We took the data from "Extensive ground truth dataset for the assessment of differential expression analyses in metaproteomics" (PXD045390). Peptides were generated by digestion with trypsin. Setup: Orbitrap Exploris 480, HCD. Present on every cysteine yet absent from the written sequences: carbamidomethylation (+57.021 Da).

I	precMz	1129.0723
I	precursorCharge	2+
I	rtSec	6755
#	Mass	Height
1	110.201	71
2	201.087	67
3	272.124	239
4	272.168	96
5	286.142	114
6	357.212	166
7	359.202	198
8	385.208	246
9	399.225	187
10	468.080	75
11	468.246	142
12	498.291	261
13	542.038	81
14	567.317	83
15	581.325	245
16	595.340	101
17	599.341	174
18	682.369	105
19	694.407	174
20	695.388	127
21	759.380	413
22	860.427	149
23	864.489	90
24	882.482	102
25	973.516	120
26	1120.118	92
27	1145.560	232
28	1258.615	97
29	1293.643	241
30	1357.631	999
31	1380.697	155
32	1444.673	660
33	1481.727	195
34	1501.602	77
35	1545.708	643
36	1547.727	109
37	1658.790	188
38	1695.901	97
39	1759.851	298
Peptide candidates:
1) VGDLITLTSPDGDITPM[+15.9949]GVSPR (prob. 99%)
Molecular formula: C96H161N25O35S; Theoretical neutral mass: 2256.1308 Da; Explained intensity: 80%; Observed mass: 2256.130 Da; Residues whose order the peaks leave open: V1-D3, P10-D11, G12-D13, P16-V19, P21-R22
Assigned peaks: b3 = 272.124; y2 = 272.168; internal GDL = 286.142; a4 = 357.212; y3 = 359.202; b4 = 385.208; internal GDLI = 399.225; b5 = 498.291; b6-H2O = 581.325; b6 = 599.341; b7-H2O = 694.407; y7 = 759.380; y8 = 860.427; b9-H2O = 882.482; y9 = 973.516; y11 = 1145.560; y13-CH4SO = 1293.643; y13 = 1357.631; y14 = 1444.673; y15-CH4SO = 1481.727; y15 = 1545.708; y16 = 1658.790; y17 = 1759.851